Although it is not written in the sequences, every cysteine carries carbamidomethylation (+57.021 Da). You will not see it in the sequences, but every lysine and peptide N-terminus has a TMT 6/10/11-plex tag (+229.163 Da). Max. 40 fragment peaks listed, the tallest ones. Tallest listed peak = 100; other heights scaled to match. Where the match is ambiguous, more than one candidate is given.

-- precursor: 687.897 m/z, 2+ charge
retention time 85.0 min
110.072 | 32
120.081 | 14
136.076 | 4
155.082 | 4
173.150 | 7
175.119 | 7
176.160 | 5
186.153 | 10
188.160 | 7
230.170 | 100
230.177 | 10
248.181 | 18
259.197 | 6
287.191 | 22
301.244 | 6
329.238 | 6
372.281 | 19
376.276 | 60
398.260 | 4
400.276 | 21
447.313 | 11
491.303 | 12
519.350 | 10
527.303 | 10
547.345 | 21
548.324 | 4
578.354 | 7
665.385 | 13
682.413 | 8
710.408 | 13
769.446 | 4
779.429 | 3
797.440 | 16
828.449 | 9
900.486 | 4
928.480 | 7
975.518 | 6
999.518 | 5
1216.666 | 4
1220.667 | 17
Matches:
1) GLFYSMAK, very strong, 99%
Theoretical neutral mass: 1373.7783 Da
Matched intensity: 70%
Backbone bonds with an ion: 7 of 7
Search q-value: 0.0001
Observed mass: 1373.779 Da
Residues whose order the peaks leave open: none
Interpreted peaks: {"376.28": "y1", "447.31": "y2", "578.35": "y3", "665.39": "y4", "828.45": "y5", "975.52": "y6", "287.19": "b1", "400.28": "b2", "547.35": "b3", "710.41": "b4", "797.44": "b5", "928.48": "b6", "999.52": "b7", "779.43": "b5-H2O", "259.20": "a1", "372.28": "a2", "519.35": "a3", "682.41": "a4", "769.45": "a5", "900.49": "a6", "120.08": "imm. F", "136.08": "imm. Y", "230.17": "whole tag"}

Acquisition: Taxonomy: Homo sapiens. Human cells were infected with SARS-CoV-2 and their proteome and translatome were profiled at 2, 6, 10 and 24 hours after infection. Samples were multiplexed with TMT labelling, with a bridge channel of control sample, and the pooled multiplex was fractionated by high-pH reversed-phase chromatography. Conditions of this sample: run type: fraction series; material: cells; fraction: 8. The enzyme used for digestion was trypsin. The mass spectrometer used was Q Exactive HF, with HCD as the fragmentation method.